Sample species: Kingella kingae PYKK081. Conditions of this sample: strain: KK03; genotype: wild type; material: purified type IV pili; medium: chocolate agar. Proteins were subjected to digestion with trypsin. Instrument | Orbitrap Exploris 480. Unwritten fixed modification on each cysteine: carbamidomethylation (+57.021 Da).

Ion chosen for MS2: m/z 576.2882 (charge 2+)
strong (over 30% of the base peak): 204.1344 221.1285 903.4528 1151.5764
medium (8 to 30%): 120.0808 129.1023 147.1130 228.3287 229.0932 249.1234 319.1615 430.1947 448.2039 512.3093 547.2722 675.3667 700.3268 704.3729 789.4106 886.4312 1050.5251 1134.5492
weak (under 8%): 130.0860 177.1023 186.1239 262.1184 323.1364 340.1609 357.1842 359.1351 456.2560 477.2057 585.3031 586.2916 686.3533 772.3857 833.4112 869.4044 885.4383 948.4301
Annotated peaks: immonium F at 120.0808; y1-H2O at 129.1023; y1-NH3 at 130.0860; y1 at 147.1130; y2-H2O at 186.1239; y2 at 204.1344; a2 at 221.1285; internal-NN at 229.0932; b2 at 249.1234; internal-FN at 262.1184; y3 at 319.1615; y4-H2O at 430.1947; y4 at 448.2039; internal-NNKV at 456.2560; b4 at 477.2057; y5 at 547.2722; y6 at 675.3667; b6 at 704.3729; y7-NH3 at 772.3857; y7 at 789.4106; b7 at 833.4112; y8-H2O at 885.4383; y8-NH3 at 886.4312; y8 at 903.4528; y9 at 1050.5251; precursor at 1151.5764
Top candidate: TFNNKVEDGK
Match confidence: 99%
Next best: none in contention
Calculated monoisotopic mass: 1150.5619 Da | Error: -0.0 ppm | Explained intensity: 84% | Backbone bonds with an ion: 9 of 9 | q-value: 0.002 | Species: Kingella kingae | Observed mass: 1150.562 Da | Order not fixed by the main ion series: none